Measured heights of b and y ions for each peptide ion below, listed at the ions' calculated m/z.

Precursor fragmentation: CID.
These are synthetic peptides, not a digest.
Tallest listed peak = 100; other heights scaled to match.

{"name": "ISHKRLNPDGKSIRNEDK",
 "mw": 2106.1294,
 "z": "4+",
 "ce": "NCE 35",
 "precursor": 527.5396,
 "msms": [[147.113,1,"y1"],[156.097,1,"b4³⁺"],[196.095,1,"y3²⁺"],[201.123,2,"b2"],[208.131,1,"b5³⁺"],[221.114,1,"y5³⁺"],[245.826,1,"b6³⁺"],[253.116,1,"y4²⁺"],[258.808,1,"y6³⁺"],[262.140,14,"y2"],[311.693,1,"b5²⁺"],[316.191,1,"b8³⁺"],[331.167,1,"y5²⁺"],[338.182,2,"b3"],[349.524,1,"y9³⁺"],[354.533,1,"b9³⁺"],[368.235,2,"b6²⁺"],[373.540,1,"b10³⁺"],[391.182,1,"y3"],[420.218,5,"y11³⁺"],[425.256,5,"b7²⁺"],[431.225,7,"y7²⁺"],[445.249,1,"b12³⁺"],[466.277,8,"b4"],[473.783,18,"b8²⁺"],[495.272,15,"y8²⁺"],[495.927,5,"y13³⁺"],[505.225,4,"y4"],[531.296,4,"b9²⁺"],[547.960,11,"y14³⁺"],[559.807,2,"b10²⁺"],[581.297,1,"y10²⁺"],[590.659,36,"y15³⁺"],[616.006,34,"b16³⁺"],[622.378,8,"b5"],[623.854,3,"b11²⁺"],[629.823,14,"y11²⁺"],[636.345,43,"y16³⁺"],[654.349,100,"b17³⁺"],[665.356,33,"y17³⁺"],[686.844,2,"y12²⁺"],[735.462,1,"b6"],[743.386,2,"y13²⁺"],[774.410,1,"y6"],[821.437,1,"y14²⁺"],[849.505,3,"b7"],[858.984,1,"b15²⁺"],[861.442,5,"y7"],[885.484,1,"y15²⁺"],[923.506,1,"b16²⁺"],[946.558,1,"b8"],[989.537,1,"y8"],[997.530,1,"y17²⁺"],[1046.559,1,"y9"],[1061.585,2,"b9"],[1118.607,1,"b10"],[1161.586,1,"y10"]]}

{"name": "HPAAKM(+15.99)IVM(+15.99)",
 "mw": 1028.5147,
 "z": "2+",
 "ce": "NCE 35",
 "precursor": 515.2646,
 "msms": [[166.053,31,"y1"],[189.100,2,"b4²⁺"],[235.119,45,"b2"],[253.148,7,"b5²⁺"],[265.122,11,"y2"],[306.156,2,"b3"],[326.665,1,"b6²⁺"],[327.172,1,"y5²⁺"],[377.193,5,"b4"],[378.206,3,"y3"],[383.207,8,"b7²⁺"],[398.209,7,"y7²⁺"],[432.742,67,"b8²⁺"],[446.735,100,"y8²⁺"],[525.241,3,"y4"],[652.324,3,"b6"],[653.336,10,"y5"],[724.373,8,"y6"],[765.408,7,"b7"],[795.410,46,"y7"],[864.476,30,"b8"],[892.463,13,"y8"]]}

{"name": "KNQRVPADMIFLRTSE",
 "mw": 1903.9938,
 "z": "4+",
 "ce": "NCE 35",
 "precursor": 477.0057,
 "msms": [[148.060,6,"y1"],[176.440,1,"b4³⁺"],[186.106,1,"b3²⁺"],[209.463,1,"b5³⁺"],[235.092,2,"y2"],[243.145,1,"b2"],[264.156,1,"b4²⁺"],[265.493,1,"b7³⁺"],[303.166,7,"y5²⁺"],[336.140,5,"y3"],[347.515,3,"b9³⁺"],[362.217,1,"b6²⁺"],[371.204,1,"b3"],[376.701,52,"y6²⁺"],[385.210,20,"b10³⁺"],[397.735,4,"b7²⁺"],[433.243,10,"y7²⁺"],[434.233,24,"b11³⁺"],[455.249,14,"b8²⁺"],[492.241,23,"y4"],[498.763,1,"y8²⁺"],[512.273,2,"y13³⁺"],[523.961,9,"b13³⁺"],[527.305,3,"b4"],[556.276,1,"y9²⁺"],[557.643,14,"b14³⁺"],[577.311,100,"b10²⁺"],[591.795,2,"y10²⁺"],[592.974,4,"y15³⁺"],[605.325,45,"y5"],[626.373,1,"b5"],[650.845,31,"b11²⁺"],[689.855,1,"y12²⁺"],[707.387,1,"b12²⁺"],[723.426,1,"b6"],[752.394,60,"y6"],[785.438,1,"b13²⁺"],[794.463,1,"b7"],[831.935,1,"y14²⁺"],[865.478,1,"y7"],[879.478,1,"b15²⁺"],[996.518,1,"y8"],[1153.615,1,"b10"],[1182.582,1,"y10"]]}